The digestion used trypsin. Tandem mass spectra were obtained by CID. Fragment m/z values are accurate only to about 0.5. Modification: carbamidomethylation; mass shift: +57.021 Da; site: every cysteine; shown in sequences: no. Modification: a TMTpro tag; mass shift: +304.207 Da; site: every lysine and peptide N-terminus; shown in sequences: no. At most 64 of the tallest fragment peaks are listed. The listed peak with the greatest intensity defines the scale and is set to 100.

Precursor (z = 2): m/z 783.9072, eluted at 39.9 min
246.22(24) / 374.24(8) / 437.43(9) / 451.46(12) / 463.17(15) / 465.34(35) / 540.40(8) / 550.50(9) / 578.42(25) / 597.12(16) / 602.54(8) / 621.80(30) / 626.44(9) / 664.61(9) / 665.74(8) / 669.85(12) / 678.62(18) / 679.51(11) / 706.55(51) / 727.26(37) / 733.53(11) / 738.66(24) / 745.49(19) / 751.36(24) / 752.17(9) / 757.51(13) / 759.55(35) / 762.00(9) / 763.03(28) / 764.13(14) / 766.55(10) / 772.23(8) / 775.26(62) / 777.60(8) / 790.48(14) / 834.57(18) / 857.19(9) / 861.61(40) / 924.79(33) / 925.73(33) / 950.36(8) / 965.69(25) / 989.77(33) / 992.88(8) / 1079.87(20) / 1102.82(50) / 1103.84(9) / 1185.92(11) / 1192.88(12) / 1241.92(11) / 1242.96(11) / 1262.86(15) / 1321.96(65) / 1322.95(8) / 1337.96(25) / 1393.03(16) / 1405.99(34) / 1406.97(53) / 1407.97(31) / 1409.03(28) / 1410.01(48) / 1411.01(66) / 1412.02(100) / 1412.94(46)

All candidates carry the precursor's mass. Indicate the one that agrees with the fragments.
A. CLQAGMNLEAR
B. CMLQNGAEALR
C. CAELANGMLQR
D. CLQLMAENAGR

Answer: A

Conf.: 99%
Peak assignments: 246.22 (y2); 602.54 (y5); 733.53 (y6); 790.48 (y7); 861.61 (y8); 989.77 (y9); 1102.82 (y10); 465.34 (b1); 578.42 (b2); 706.55 (b3); 777.60 (b4); 834.57 (b5); 965.69 (b6); 1079.87 (b7); 1192.88 (b8); 1321.96 (b9); 1393.03 (b10); 759.55 (b4-H2O); 437.43 (a1); 550.50 (a2); 678.62 (a3); 775.26 (p-H2O++); 1103.84 (y10 iso1); 1322.95 (b9 iso1)